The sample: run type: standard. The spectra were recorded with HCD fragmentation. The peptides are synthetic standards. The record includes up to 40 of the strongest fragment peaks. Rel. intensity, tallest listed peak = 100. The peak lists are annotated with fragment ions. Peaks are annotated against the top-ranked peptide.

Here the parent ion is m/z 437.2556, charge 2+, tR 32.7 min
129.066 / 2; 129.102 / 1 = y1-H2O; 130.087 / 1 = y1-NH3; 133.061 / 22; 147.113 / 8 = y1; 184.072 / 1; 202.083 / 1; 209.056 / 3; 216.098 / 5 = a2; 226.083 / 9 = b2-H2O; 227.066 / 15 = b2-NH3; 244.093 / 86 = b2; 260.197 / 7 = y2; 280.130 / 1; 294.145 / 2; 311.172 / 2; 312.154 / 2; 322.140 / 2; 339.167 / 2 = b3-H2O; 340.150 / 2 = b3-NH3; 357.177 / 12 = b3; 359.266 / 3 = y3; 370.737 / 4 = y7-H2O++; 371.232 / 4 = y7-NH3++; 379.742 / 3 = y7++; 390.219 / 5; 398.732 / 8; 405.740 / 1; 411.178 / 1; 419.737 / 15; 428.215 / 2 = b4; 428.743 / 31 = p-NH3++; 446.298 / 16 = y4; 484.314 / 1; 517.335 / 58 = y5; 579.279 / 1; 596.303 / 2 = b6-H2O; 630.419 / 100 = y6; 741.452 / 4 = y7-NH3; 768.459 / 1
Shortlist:
#1 DQLASVLK - 99%
Elemental formula: C38H68N10O13